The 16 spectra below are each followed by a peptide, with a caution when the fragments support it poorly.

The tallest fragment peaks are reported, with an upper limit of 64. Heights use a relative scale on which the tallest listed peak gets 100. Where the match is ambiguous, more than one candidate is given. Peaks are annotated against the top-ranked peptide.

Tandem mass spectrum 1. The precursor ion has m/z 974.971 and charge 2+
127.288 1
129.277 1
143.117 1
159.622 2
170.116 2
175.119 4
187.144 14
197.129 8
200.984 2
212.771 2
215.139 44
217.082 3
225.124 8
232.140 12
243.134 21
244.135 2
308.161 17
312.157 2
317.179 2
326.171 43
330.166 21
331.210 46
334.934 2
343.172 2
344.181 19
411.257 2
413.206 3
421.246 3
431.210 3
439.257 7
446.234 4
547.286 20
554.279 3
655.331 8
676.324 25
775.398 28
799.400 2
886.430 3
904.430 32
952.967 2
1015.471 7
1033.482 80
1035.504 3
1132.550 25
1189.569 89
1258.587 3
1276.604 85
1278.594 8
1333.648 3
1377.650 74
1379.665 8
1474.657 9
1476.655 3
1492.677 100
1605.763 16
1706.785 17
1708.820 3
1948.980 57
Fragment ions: 175.119 = y1, 215.139 = a2, 217.082 = internal-DT, 225.124 = b2-H2O, 232.140 = y2, 243.134 = b2, 312.157 = internal-TLD-H2O, 326.171 = b3-H2O, 330.166 = internal-TLD, 331.210 = y3, 344.181 = b3, 439.257 = b4-H2O, 446.234 = y4, 547.286 = y5, 554.279 = b5-H2O, 655.331 = b6-H2O, 676.324 = y6, 775.398 = y7, 886.430 = y8-H2O, 904.430 = y8, 1015.471 = y9-H2O, 1033.482 = y9, 1132.550 = y10, 1189.569 = y11, 1258.587 = y12-H2O, 1276.604 = y12, 1377.650 = y13, 1474.657 = y14-H2O, 1492.677 = y14, 1605.763 = y15, 1706.785 = y16
Top hit: EITLDTSGVEEVETDVGR
Estimated probability: 99%
Modifications: none
Molecular formula: C80H133N21O35
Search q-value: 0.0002
From protein: Ran GTPase-activating protein 1 isoform X1 (LOC113491648, A0A7E5V8A8)
Protein positions: 401-418
Protein's organism: Trichoplusia ni
Precursor neutral mass: 1947.927 Da
Stretches of unproven order: E1-I2

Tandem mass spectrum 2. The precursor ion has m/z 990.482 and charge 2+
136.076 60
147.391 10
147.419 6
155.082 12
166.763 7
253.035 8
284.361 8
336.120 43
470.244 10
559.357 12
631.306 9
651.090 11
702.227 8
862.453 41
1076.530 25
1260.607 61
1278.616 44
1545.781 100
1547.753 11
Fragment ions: 136.076 = immonium Y, 155.082 = internal-PG, 336.120 = b3, 470.244 = internal-PGIW(ox), 559.357 = y5, 631.306 = y11-NH3^2, 862.453 = y8, 1076.530 = y10, 1260.607 = y11-H2O, 1278.616 = y11, 1545.781 = y14
Top hit: GDYVPGIW(ox)VDGMDVLATR
Estimated probability: 80%
Alternatives: GDYVPGIWVDGM(ox)DVLATR (10%)
The doubt is over which residue is modified.
From protein: Pyruvate dehydrogenase E1 component subunit alpha (LOC113499844, A0A7E5W6S4)
Protein positions: 250-267
Protein's organism: Trichoplusia ni
Precursor neutral mass: 1978.949 Da

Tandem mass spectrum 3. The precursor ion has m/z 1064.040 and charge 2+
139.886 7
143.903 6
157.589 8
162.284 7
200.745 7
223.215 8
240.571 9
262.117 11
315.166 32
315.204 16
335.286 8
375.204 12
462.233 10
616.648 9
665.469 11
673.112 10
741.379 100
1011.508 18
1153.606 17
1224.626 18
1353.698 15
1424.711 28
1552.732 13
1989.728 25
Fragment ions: 262.117 = internal-NF, 315.166 = b3, 315.204 = y3, 375.204 = internal-NFL, 462.233 = b4, 741.379 = y7, 1011.508 = y10, 1153.606 = y12, 1224.626 = y13, 1424.711 = y15, 1552.732 = y16
Top hit: TVNFLQAEAAAAAQPAEEPAK
Estimated probability: 90%
Modifications: none
Molecular formula: C93H147N25O32
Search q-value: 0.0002
From protein: UBX domain-containing protein 4 (LOC113504322, A0A7E5WNQ9)
Protein positions: 141-161
Protein's organism: Trichoplusia ni
Precursor neutral mass: 2126.065 Da
Stretches of unproven order: T1-N3, A7-E8, A12-Q14, P15-E18, P19-K21

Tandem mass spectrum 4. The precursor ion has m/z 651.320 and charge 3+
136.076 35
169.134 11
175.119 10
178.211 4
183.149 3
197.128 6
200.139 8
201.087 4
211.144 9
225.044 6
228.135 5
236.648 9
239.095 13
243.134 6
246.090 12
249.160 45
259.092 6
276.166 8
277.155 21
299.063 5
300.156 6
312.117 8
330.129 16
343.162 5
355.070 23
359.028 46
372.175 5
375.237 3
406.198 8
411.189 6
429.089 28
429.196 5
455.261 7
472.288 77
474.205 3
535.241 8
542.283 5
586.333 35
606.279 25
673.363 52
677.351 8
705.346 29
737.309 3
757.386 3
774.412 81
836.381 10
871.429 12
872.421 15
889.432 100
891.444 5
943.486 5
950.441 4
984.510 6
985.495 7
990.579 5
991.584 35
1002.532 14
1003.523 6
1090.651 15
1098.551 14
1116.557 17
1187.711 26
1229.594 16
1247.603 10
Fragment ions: 136.076 = immonium Y, 169.134 = internal-PV-CO, 175.119 = y1, 197.128 = internal-PV, 201.087 = internal-EA, 228.135 = y4-NH3^2, 236.648 = y4^2, 243.134 = internal-LE, 246.090 = internal-MN, 249.160 = a2, 259.092 = internal-EE, 276.166 = y2, 277.155 = b2, 300.156 = internal-EAV, 312.117 = internal-EEA-H2O, 330.129 = internal-EEA, 343.162 = internal-NLD, 372.175 = internal-LEE, 375.237 = y3, 406.198 = b3, 429.196 = internal-EEAV, 455.261 = y4-NH3, 472.288 = y4, 474.205 = internal-MNLD, 535.241 = b4, 586.333 = y5, 606.279 = b5, 673.363 = y6, 677.351 = a6, 705.346 = b6, 757.386 = y7-NH3, 774.412 = y7, 836.381 = b7, 871.429 = y8-H2O, 872.421 = y8-NH3, 889.432 = y8, 950.441 = b8, 984.510 = y9-H2O, 985.495 = y9-NH3, 1002.532 = y9, 1098.551 = y10-H2O, 1116.557 = y10, 1229.594 = y11-H2O, 1247.603 = y11
Top hit: YLEEAVMNLDTSNPVTR
Estimated probability: 99%
Modifications: none
Molecular formula: C83H134N22O30S
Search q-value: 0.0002
Precursor neutral mass: 1950.938 Da
Stretches of unproven order: Y1-L2

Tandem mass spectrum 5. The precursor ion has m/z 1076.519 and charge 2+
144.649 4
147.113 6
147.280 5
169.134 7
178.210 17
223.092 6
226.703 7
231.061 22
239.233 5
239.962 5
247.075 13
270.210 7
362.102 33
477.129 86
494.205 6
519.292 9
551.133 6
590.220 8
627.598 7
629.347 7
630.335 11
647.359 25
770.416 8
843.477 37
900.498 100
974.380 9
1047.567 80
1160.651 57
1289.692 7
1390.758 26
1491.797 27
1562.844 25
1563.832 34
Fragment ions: 147.113 = y1, 231.061 = b2, 247.075 = internal-DM, 362.102 = b3, 477.129 = b4, 519.292 = y4, 630.335 = y5-NH3, 647.359 = y5, 843.477 = y7, 900.498 = y8, 974.380 = b9-H2O, 1047.567 = y9, 1160.651 = y10, 1289.692 = y11, 1491.797 = y13
Top hit: DDMDIATTEIFGPVQQIMK
Estimated probability: 99%
Modifications: none
Molecular formula: C93H150N22O32S2
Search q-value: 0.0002
From protein: aldehyde dehydrogenase (NAD(+)) (LOC113503573, A0A7E5WMP6)
Protein positions: 400-418
Protein's organism: Trichoplusia ni
Precursor neutral mass: 2151.023 Da
Stretches of unproven order: I5-A6, P13-V14, Q16-M18

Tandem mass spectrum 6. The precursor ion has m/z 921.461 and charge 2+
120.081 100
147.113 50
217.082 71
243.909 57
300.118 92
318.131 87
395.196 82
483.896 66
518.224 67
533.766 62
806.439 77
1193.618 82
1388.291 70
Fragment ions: 120.081 = immonium F, 147.113 = y1, 217.082 = b2, 300.118 = b3-H2O, 318.131 = b3, 395.196 = y3, 518.224 = b5-H2O, 806.439 = y7, 1193.618 = y10
Top hit: SETFALMQQLANITM(ox)K
Estimated probability: 90%
Modifications: oxidation on M15
Molecular formula: C79H132N20O26S2
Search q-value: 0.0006
From protein: TBC1 domain family member 9 (LOC113504654, A0A7E5WQ48)
Protein positions: 231-246
Protein's organism: Trichoplusia ni
Precursor neutral mass: 1840.907 Da
Stretches of unproven order: S1-E2, F4-L6, M7-Q9, L10-I13, T14-M15

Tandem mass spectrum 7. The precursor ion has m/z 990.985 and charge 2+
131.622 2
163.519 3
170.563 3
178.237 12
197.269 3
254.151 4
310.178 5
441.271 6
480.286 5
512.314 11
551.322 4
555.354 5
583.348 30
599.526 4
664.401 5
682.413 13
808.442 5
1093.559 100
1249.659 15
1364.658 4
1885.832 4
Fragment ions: 254.151 = internal-GVP, 808.442 = y7, 1093.559 = y10, 1249.659 = y12, 1364.658 = y13
Top hit: MEAATLDGVPGMPSNVHVR
Estimated probability: 60%
Precursor neutral mass: 1979.955 Da

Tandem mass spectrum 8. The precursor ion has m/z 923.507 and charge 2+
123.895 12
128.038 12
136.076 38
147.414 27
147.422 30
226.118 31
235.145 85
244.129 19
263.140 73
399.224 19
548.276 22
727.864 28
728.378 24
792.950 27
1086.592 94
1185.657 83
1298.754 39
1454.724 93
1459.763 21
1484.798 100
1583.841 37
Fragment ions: 136.076 = immonium Y, 235.145 = a2, 263.140 = b2, 399.224 = internal-VGEL, 548.276 = b5, 1086.592 = y9, 1185.657 = y10, 1298.754 = y11, 1484.798 = y13
Top hit: YVVGELVEADRVQLQK
Estimated probability: 90%
Modifications: none
Molecular formula: C82H136N22O26
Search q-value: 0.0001
From protein: Cytochrome b5 (LOC113500945, A0A7E5WC08)
Protein positions: 129-144
Protein's organism: Trichoplusia ni
Precursor neutral mass: 1844.999 Da
Stretches of unproven order: Y1-V2, G4-E5, E8-K16

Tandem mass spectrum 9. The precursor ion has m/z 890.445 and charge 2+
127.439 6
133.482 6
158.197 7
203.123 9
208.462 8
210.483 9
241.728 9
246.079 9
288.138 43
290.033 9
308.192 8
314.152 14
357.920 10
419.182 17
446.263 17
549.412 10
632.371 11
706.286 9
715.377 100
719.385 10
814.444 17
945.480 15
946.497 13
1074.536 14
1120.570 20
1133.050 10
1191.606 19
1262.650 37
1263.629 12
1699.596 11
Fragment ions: 203.123 = a2, 288.138 = b3, 419.182 = b4, 446.263 = y4, 632.371 = y6, 719.385 = y7, 1120.570 = y11, 1191.606 = y12, 1262.650 = y13
Top hit: VMGMVAAC(cam)GLASSVLADK
Estimated probability: 90%
Modifications: carbamidomethylation on C8
Molecular formula: C74H130N20O24S3
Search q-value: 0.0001
From protein: Fatty acid synthase (LOC113498344, A0A7E5W0P0)
Protein positions: 1511-1528
Protein's organism: Trichoplusia ni
Precursor neutral mass: 1778.875 Da
Stretches of unproven order: V1-G3, C8-A11, S13-V14, L15-K18

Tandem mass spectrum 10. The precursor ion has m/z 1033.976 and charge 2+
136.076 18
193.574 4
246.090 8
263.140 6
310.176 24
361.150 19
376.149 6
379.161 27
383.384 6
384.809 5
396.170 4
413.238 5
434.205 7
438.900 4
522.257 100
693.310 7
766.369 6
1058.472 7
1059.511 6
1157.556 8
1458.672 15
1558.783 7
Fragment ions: 136.076 = immonium Y, 246.090 = internal-NM, 263.140 = internal-VY, 310.176 = y2, 361.150 = b3-H2O, 376.149 = internal-PDY, 379.161 = b3, 522.257 = y4, 1157.556 = y9, 1458.672 = y12
Top hit: YTNMVSDVVYEMLPDYK
Estimated probability: 90%
Modifications: none
Molecular formula: C93H139N19O30S2
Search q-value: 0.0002
From protein: DNA replication licensing factor MCM7 (LOC113492876, A0A7E5VDN0)
Protein positions: 73-89
Protein's organism: Trichoplusia ni
Precursor neutral mass: 2065.937 Da
Stretches of unproven order: Y1-N3, M4-V5, S6-V8, V9-L13, P14-D15, Y16-K17

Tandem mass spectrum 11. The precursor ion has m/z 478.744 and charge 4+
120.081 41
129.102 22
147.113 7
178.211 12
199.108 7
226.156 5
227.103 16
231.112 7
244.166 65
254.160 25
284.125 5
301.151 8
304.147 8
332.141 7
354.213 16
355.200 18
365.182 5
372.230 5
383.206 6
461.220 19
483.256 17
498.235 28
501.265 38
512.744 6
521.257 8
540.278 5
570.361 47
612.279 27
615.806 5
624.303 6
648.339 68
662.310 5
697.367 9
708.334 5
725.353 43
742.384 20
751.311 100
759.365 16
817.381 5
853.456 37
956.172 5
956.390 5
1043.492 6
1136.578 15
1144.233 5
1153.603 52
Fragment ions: 120.081 = immonium F, 129.102 = y1-H2O, 147.113 = y1, 199.108 = internal-PE-CO, 226.156 = y2-H2O, 227.103 = internal-PE, 244.166 = y2, 254.160 = b2, 284.125 = internal-PEG, 354.213 = y3-H2O, 355.200 = y3-NH3, 372.230 = y3, 383.206 = b3, 483.256 = y4-H2O, 498.235 = b4, 501.265 = y4, 521.257 = y9-H2O^2, 540.278 = b9^2, 612.279 = b5, 624.303 = b11-NH3^2, 648.339 = y5, 697.367 = a6, 708.334 = b6-NH3, 725.353 = b6, 759.365 = y6-NH3, 853.456 = b7, 1136.578 = b10
Top hit: RPEDNLKPEGQFEQPK
Estimated probability: 99%
Modifications: none
Molecular formula: C83H130N24O28
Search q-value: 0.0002
From protein: Titin isoform X1 (LOC113495447, A0A7E5VNR1)
Protein positions: 1196-1211
Protein's organism: Trichoplusia ni
Precursor neutral mass: 1910.947 Da
Stretches of unproven order: R1-P2, P8-E9

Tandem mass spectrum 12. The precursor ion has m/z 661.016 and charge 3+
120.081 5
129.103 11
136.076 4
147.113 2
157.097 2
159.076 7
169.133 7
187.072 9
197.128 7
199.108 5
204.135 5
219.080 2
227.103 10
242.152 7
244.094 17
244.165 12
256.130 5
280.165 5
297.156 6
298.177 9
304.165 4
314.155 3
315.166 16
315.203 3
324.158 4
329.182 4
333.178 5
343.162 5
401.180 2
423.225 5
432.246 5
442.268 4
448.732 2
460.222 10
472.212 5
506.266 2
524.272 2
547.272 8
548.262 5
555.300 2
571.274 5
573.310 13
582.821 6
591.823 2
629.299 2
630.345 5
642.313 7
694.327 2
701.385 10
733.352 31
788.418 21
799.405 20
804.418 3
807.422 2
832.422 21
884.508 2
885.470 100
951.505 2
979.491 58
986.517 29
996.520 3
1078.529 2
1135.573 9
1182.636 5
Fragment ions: 129.103 = y1-H2O, 147.113 = y1, 159.076 = internal-SA, 169.133 = internal-PV-CO, 197.128 = internal-PV, 199.108 = internal-TP, 219.080 = b2, 227.103 = internal-PE, 242.152 = internal-LQ, 244.165 = y2, 256.130 = internal-PSA, 298.177 = y3-NH3, 304.165 = a3, 314.155 = b3-H2O, 315.203 = y3, 324.158 = internal-PEP, 329.182 = internal-SLQ, 343.162 = internal-PSAS, 423.225 = internal-PEPV, 442.268 = internal-SLQL, 460.222 = b4, 524.272 = internal-PEPVT, 555.300 = b5-H2O, 571.274 = internal-PSASEV, 573.310 = b5, 582.821 = y12-H2O^2, 591.823 = y12^2, 630.345 = y6, 701.385 = y7, 788.418 = y8, 799.405 = b7, 885.470 = y9, 986.517 = y10, 1182.636 = y12
Top hit: MSLQLPEPVTPSASEVAPK
Estimated probability: 99%
Modifications: none
Molecular formula: C87H145N21O29S
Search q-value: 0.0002
From protein: Lariat debranching enzyme isoform X1 (LOC113501358, A0A7E5WC40)
Protein positions: 410-428
Protein's organism: Trichoplusia ni
Precursor neutral mass: 1980.026 Da
Stretches of unproven order: M1-S2, L3-Q4, P6-E7, P8-V9, S14-V16

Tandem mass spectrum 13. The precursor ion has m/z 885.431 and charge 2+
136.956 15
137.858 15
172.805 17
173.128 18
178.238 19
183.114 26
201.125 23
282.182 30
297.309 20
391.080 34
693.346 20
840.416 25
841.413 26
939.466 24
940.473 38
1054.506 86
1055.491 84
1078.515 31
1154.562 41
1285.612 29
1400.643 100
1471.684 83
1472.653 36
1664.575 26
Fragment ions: 173.128 = a2, 183.114 = b2-H2O, 201.125 = b2, 282.182 = b3-H2O, 693.346 = y7, 840.416 = y8, 841.413 = y8 isotope, 939.466 = y9, 1054.506 = y10
Top hit: VTVADMVDVFTAMGTGR
Estimated probability: 90%
Modifications: none
Molecular formula: C75H124N20O25S2
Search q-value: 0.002
From protein: Interferon-inducible double-stranded RNA-dependent protein kinase activator A homolog isoform X1 (LOC113498572, A0A7E5W1E9)
Protein positions: 117-133
Protein's organism: Trichoplusia ni
Precursor neutral mass: 1768.847 Da
Stretches of unproven order: V1-T2, V3-V7, T11-R17

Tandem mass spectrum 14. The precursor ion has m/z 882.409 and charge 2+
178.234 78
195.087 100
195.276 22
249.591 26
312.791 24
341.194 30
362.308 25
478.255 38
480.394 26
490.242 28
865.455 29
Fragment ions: 195.087 = b2, 341.194 = y3, 478.255 = y4
Top hit: GHTDSVQDIAFDHHGK
Estimated probability: 60%
Precursor neutral mass: 1762.803 Da

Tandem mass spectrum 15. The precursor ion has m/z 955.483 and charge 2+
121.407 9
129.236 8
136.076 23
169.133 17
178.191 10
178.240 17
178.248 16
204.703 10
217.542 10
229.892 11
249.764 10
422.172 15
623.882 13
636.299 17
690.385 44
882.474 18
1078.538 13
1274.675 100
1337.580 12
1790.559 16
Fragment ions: 136.076 = immonium Y, 422.172 = b3, 636.299 = b5, 690.385 = y6, 1078.538 = y10, 1274.675 = y12
Top hit: (pyro)-QFYLTPVDTATPFDALK
Estimated probability: 90%
Modifications: cyclisation to pyroglutamate on the N-terminus
Molecular formula: C91H132N18O27
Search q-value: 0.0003
From protein: Large ribosomal subunit protein mL50 (LOC113508802, A0A7E5X3E0)
Protein positions: 114-130
Protein's organism: Trichoplusia ni
Precursor neutral mass: 1908.951 Da
Stretches of unproven order: Q1-Y3, L4-T5, P6-V7, D8-T11, P12-K17

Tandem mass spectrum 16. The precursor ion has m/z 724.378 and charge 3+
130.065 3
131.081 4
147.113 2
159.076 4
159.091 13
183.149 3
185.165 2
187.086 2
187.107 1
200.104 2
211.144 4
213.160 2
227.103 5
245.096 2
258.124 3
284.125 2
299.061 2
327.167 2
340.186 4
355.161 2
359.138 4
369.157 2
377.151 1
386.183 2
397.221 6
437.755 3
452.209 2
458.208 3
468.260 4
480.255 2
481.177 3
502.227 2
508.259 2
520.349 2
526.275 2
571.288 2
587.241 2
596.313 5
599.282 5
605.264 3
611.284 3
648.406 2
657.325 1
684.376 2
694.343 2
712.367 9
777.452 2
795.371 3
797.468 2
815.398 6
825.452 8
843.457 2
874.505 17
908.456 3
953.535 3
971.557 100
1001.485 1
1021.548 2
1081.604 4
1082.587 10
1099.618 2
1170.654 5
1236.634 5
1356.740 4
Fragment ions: 131.081 = a2, 147.113 = y1, 159.076 = b2, 159.091 = immonium W, 183.149 = internal-PI-CO, 187.107 = internal-SV, 200.104 = internal-AQ, 211.144 = internal-PI, 227.103 = internal-EP, 258.124 = internal-WA, 340.186 = internal-EPI, 355.161 = internal-PEQ, 359.138 = b4-H2O, 377.151 = b4, 386.183 = internal-WAQ, 397.221 = internal-PIW, 437.755 = y7^2, 458.208 = b5-H2O, 468.260 = internal-PIWA, 502.227 = internal-PEQF, 520.349 = y4, 587.241 = b6-H2O, 599.282 = internal-PPEQF, 605.264 = b6, 648.406 = y5, 712.367 = internal-PPEQFL, 777.452 = y6, 815.398 = b8, 874.505 = y7, 953.535 = y8-H2O, 971.557 = y8, 1001.485 = b9, 1081.604 = y9-H2O, 1082.587 = y9-NH3, 1099.618 = y9, 1170.654 = y10, 1356.740 = y11
Top hit: SAMSVEPIWAQPPEQFLLK
Estimated probability: 99%
Modifications: none
Molecular formula: C101H155N23O28S
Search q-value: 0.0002
From protein: Uncharacterized protein LOC113506598 (LOC113506598, A0A7E5WYH3)
Protein positions: 61-79
Protein's organism: Trichoplusia ni
Precursor neutral mass: 2170.112 Da
Stretches of unproven order: S1-A2, M3-S4, V5-E6, P7-I8, F16-L18

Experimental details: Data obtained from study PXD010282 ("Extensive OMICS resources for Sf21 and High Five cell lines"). The study's record names Spodoptera frugiperda and Trichoplusia ni. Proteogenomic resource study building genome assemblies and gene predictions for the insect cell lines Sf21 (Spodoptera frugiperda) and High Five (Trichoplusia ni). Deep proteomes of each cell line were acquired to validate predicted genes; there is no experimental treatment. Digestion of the proteins employed trypsin. Peaks come from MaxQuant's processed lists, in which most multiply charged fragments are given as 1+.